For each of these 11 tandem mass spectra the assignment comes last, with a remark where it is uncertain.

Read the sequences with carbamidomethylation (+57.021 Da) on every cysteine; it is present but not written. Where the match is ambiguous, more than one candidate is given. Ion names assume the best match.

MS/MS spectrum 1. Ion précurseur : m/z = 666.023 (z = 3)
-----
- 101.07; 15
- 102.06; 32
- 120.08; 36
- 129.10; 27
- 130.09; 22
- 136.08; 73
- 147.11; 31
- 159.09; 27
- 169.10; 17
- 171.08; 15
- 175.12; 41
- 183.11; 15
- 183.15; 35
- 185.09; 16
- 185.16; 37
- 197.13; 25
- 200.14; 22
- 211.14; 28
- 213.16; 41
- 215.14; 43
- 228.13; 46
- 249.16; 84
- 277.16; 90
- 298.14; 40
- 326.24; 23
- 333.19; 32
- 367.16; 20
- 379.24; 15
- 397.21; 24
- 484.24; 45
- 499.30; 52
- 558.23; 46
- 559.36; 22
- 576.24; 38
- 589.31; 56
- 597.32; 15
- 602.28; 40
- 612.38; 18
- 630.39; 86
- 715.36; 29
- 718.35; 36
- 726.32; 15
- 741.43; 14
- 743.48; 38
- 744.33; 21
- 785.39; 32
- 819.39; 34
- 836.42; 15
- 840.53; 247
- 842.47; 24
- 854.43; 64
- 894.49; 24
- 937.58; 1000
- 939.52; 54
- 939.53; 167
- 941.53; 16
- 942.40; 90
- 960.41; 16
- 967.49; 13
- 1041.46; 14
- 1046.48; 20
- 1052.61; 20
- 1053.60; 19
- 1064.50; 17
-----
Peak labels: y1 +R 175.12; y5 559.36; y6 +A 630.39; y7 +L 743.48; y8 +P 840.53; y9 +P 937.58; b6 576.24; b8 +PA 744.33; b10 +ES 960.41; y6-H2O 612.38; b6-H2O 558.23; b8-H2O 726.32; b10-H2O 942.40; b11-H2O 1041.46; int(PA) 169.10; int(PL-CO) 183.15; int(SP) 185.09; int(VP) 197.13; int(PL) 211.14; int(PAE) 298.14; int(PPLA) 379.24; int(PAESV) 484.24; imm E 102.06
Likeliest peptide: LGTCGSPAESVPPLALAVTR (very likely)

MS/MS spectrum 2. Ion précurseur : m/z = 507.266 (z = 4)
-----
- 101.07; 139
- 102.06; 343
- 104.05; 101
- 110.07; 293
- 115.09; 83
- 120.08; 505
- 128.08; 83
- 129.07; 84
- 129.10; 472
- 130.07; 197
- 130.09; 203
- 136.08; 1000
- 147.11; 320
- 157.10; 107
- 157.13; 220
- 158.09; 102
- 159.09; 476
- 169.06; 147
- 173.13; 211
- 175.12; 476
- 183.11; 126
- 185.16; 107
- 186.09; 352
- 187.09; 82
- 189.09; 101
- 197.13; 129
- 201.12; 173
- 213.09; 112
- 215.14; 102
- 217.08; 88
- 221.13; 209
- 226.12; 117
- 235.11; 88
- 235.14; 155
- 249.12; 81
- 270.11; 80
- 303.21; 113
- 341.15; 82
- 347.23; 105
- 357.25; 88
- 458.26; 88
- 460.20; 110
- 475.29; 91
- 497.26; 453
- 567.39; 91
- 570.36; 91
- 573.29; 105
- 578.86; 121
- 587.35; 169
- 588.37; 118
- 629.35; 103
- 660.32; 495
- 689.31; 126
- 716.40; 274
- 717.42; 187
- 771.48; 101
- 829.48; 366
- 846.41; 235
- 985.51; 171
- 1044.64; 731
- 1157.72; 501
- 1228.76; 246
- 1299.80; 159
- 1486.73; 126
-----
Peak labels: y1 +R 175.12; y2 +K 303.21; y12 1486.73; y1-NH3 158.09; imm Q 101.07; imm E 102.06; imm H 110.07; imm F 120.08
Likeliest peptide: INAQLGELHFIEENDKR (toss-up)

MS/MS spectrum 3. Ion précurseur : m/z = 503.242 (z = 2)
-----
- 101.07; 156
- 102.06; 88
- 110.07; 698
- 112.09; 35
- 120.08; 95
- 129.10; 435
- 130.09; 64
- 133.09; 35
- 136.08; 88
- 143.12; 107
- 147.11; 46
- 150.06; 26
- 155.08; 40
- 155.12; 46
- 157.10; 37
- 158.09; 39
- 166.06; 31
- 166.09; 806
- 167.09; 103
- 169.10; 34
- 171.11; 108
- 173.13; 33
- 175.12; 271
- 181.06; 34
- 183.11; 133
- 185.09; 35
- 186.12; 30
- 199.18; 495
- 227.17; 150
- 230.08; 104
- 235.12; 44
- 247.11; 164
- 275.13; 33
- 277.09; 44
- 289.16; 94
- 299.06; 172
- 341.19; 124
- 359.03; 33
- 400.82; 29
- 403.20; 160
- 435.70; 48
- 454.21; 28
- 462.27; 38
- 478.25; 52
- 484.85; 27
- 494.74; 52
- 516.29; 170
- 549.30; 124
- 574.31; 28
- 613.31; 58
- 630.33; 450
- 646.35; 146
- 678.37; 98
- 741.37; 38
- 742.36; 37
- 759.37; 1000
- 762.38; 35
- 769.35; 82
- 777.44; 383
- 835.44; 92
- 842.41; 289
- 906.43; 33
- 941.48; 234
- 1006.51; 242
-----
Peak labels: y1 +R 175.12; y2 +N 289.16; y3 +N 403.20; y4 +L 516.29; y5 +N 630.33; y6 +E 759.37; b2 +VM[+15.9949] 247.11; y1-NH3 158.09; y5-NH3 613.31; y6-H2O 741.37; y6-NH3 742.36; y7-CH4SO 842.41; b2-CH4SO 183.11; imm E 102.06; imm R-NH3 112.09
Likeliest peptide: VM[+15.9949]ENLNNR (near certain)

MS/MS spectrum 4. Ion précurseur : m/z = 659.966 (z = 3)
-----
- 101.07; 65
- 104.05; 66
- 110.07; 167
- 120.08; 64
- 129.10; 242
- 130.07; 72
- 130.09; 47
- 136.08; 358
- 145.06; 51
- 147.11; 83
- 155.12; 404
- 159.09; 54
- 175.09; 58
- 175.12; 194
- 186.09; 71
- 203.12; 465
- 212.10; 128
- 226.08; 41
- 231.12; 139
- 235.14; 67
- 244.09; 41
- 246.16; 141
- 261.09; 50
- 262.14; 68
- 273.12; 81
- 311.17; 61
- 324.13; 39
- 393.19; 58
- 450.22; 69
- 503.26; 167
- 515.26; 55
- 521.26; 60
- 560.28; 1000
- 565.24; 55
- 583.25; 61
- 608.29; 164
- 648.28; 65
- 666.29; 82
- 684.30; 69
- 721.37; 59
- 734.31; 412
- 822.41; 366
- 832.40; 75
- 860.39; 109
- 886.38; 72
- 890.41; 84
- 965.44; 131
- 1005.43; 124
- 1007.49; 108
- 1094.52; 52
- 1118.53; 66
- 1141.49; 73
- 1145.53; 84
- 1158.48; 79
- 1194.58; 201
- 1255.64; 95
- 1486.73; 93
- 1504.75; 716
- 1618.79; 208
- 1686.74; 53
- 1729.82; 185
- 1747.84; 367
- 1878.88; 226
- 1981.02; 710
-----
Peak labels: y1 +R 175.12; y3 +MS 393.19; y6 +PED 734.31; y8 +GV 890.41; y9 +D 1005.43; y10 +I 1118.53; y15 1686.74; b7 860.39; b10 +IDG 1145.53; a7 832.40; imm M 104.05; imm H 110.07; imm Y 136.08
Likeliest peptide: KYDTNTHIDGVPEDMSR (very likely)

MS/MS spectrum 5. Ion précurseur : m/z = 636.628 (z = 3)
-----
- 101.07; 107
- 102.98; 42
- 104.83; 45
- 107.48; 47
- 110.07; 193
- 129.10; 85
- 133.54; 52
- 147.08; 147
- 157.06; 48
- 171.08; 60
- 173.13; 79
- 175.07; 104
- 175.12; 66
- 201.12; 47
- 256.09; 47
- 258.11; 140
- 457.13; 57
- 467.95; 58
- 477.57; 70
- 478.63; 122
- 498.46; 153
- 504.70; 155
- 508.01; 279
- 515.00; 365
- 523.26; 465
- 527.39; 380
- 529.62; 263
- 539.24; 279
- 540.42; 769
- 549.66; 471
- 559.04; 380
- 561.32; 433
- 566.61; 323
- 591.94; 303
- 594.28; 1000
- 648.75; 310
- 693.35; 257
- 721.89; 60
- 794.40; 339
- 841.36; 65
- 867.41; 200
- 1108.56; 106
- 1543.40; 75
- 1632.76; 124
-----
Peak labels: y1 +R 175.12; y6 594.28; y7 +V 693.35; y8 +T 794.40; y11 +SQV 1108.56; y16 1632.76; y17++ +T 867.41; b2 +SS 175.07; b2-H2O 157.06; b3-H2O 258.11; a2 147.08; imm Q 101.07; imm H 110.07
Likeliest peptide: SSTSGENHSQVTVSSASSR (very likely)

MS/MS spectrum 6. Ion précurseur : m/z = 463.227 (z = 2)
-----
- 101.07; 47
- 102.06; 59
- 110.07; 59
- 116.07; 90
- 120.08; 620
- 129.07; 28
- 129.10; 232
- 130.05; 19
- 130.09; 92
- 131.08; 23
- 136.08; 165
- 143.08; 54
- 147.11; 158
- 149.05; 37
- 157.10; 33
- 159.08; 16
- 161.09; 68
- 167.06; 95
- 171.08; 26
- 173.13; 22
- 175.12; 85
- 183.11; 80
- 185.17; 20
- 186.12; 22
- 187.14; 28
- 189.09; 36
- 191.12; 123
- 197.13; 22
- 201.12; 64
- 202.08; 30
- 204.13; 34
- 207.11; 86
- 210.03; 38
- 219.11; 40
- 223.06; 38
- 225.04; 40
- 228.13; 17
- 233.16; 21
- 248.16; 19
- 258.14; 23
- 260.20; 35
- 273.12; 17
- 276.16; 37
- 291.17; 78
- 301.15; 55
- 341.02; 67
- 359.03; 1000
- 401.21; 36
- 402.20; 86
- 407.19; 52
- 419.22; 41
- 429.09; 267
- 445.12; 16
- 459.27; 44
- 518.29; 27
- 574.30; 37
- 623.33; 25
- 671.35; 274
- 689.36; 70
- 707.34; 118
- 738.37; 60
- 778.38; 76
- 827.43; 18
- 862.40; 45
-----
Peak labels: y1 +K 147.11; y2 +E 276.16; y3 +M 407.19; y6 +SNV 707.34; y7 +A 778.38; b2 +FA 219.11; y1-H2O 129.10; y1-NH3 130.09; y2-H2O 258.14; a2 191.12; int(ASN) 273.12; int(SNV) 301.15; imm E 102.06; imm F 120.08
Likeliest peptide: FASNVMEK (near certain)

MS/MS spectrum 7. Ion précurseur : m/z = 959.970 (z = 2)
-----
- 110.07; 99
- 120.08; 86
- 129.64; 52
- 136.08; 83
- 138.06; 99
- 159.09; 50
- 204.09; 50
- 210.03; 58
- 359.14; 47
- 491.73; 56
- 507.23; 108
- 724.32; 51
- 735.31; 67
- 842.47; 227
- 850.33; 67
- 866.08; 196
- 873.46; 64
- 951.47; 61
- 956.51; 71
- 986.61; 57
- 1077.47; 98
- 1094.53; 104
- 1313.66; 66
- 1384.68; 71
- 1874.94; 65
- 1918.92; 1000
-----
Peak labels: y7 842.47; y8 +N 956.51; y11 +EDL 1313.66; b7 735.31; b8 +D 850.33; b10 +LN 1077.47; parent-NH3++ 951.47; parent 1918.92; imm H 110.07
Likeliest peptide: [-17.0265]-QAQSHAEDLNPTLNELR (very likely)

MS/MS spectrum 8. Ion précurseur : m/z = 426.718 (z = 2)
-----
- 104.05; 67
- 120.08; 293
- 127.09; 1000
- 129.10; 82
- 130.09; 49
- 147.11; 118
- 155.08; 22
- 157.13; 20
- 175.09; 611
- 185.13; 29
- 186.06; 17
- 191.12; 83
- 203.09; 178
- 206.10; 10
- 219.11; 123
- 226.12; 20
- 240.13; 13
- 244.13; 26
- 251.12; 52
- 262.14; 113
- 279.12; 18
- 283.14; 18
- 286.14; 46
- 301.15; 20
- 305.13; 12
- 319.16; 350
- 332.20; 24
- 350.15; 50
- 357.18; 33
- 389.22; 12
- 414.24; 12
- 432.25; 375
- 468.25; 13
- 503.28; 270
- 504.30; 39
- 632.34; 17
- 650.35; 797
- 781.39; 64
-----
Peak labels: y1 +K 147.11; y2 +D 262.14; y3 +G 319.16; y4 +L 432.25; y5 +A 503.28; y6 +F 650.35; y7 +M 781.39; b2 +AM 203.09; b3 +F 350.15; y1-H2O 129.10; y1-NH3 130.09; y2-H2O 244.13; y3-H2O 301.15; y4-H2O 414.24; y6-H2O 632.34; a2 175.09; int(AL-CO) 157.13; int(AL) 185.13; int(FA-CO) 191.12; int(FA) 219.11; int(MF-CO) 251.12; int(MF) 279.12; int(LGD) 286.14; int(FAL) 332.20; int(ALGD) 357.18; int(FALG) 389.22; imm M 104.05; imm F 120.08
Likeliest peptide: AMFALGDK (near certain)

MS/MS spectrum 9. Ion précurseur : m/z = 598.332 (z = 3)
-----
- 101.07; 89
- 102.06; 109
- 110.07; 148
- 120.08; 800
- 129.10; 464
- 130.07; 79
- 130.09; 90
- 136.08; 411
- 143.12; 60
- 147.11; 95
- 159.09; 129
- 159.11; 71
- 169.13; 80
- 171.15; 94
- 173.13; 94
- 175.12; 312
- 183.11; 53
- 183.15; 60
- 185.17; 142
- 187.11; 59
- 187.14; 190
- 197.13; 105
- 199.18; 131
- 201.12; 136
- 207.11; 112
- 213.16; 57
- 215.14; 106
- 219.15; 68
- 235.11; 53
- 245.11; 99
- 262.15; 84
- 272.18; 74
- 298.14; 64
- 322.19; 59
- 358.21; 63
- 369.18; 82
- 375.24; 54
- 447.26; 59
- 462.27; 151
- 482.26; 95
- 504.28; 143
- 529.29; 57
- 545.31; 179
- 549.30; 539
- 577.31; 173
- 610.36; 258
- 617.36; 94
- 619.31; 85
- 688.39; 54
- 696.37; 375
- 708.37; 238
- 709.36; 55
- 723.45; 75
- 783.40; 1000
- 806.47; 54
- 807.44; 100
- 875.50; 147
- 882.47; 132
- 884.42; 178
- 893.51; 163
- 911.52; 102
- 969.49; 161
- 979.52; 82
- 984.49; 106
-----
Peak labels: y1 +R 175.12; y2 +S 262.15; y3 +I 375.24; y4 +S 462.27; y5 +S 549.30; y6 +F 696.37; y7 +S 783.40; y8 +V 882.47; y9 +S 969.49; b6 610.36; b7 +L 723.45; b9 +TS 911.52; y3-NH3 358.21; b4-NH3++ 197.13; b8-H2O 806.47; b9-H2O 893.51; b9-H2O++ 447.26; int(SV-CO) 159.11; int(SI-CO) 173.13; int(SI-H2O) 183.11; int(SV) 187.11; int(LT-CO) 187.14; int(SI) 201.12; int(SF-CO) 207.11; int(LT) 215.14; int(SF) 235.11; int(PAE) 298.14; int(PAEA) 369.18; int(PAEAL) 482.26; imm E 102.06; imm F 120.08
Likeliest peptide: KLPAEALTSVSFSSISR (near certain)

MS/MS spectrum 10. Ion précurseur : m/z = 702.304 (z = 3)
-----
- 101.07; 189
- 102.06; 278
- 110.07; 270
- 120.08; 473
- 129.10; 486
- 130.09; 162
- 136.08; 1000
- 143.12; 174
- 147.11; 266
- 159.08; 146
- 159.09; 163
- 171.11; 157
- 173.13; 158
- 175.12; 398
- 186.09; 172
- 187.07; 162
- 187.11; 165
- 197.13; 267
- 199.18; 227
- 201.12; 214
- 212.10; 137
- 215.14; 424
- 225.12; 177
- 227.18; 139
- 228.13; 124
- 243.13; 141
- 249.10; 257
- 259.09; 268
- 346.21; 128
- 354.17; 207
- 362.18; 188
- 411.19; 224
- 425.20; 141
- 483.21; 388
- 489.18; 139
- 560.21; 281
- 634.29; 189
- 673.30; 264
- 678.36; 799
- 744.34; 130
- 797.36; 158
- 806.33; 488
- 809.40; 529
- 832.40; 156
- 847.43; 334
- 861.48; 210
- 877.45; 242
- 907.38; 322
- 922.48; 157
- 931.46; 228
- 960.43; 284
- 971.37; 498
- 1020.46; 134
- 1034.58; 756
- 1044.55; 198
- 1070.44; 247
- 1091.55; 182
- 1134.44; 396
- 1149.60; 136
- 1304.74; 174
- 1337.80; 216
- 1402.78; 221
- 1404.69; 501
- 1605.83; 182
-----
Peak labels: y1 +K 147.11; y8 971.37; y9 +Y 1134.44; b4 489.18; b5 +A 560.21; b6 +I 673.30; b7 +A 744.34; y1-H2O 129.10; y1-NH3 130.09; y8-CH4SO 907.38; y9-CH4SO 1070.44; imm E 102.06; imm F 120.08; imm Y 136.08
Likeliest peptide: NCDVAIANIYGENDM[+15.9949]FDK (very likely)

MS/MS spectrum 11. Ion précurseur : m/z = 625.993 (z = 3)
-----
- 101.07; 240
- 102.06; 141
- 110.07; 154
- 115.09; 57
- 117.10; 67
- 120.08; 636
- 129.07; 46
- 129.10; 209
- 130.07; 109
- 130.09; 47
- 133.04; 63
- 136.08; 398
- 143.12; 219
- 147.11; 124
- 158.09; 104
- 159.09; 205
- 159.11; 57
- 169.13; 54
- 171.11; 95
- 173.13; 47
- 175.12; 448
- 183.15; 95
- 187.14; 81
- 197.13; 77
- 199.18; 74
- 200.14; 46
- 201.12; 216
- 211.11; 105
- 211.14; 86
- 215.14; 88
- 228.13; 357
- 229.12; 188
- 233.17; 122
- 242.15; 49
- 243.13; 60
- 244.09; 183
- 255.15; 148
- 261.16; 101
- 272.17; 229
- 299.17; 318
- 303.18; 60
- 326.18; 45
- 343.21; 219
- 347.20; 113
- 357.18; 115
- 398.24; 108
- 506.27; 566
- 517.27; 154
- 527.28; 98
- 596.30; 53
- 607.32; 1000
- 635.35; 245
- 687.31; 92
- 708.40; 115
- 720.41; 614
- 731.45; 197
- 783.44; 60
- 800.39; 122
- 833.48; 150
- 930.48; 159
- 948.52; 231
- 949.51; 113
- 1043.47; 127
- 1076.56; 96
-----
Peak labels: y1 +R 175.12; y2 +P 272.17; y3 +A 343.21; y4 +Y 506.27; y5 +T 607.32; y6 +L 720.41; y7 +L 833.48; y8 +D 948.52; y9 +Q 1076.56; b2 +VQ 228.13; b3 +A 299.17; b4 +V 398.24; b5 +E 527.28; b6 +C 687.31; b7 +I 800.39; y1-NH3 158.09; y2-NH3 255.15; y3-NH3 326.18; b2-NH3 211.11; a2 200.14; int(AV-CO) 143.12; int(AV) 171.11; int(LT-CO) 187.14; int(LT-H2O) 197.13; int(VE-CO) 201.12; int(LT) 215.14; int(VE) 229.12; int(IQ) 242.15; int(QD) 244.09; int(IQD) 357.18; imm Q 101.07; imm E 102.06; imm C(cam) 133.04; imm Y 136.08
Likeliest peptide: VQAVECIQDLLTYAPR (near certain)

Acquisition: The sample was sourced from Trypanosoma brucei. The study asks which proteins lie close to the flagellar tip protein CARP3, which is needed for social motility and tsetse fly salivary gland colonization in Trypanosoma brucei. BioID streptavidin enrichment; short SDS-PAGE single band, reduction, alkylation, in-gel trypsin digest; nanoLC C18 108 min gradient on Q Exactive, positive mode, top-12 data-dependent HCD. Digested with trypsin. The experiment used Q Exactive as its mass spectrometer. Fragment m/z values are singly charged equivalents where a charge could be assigned, and as recorded otherwise.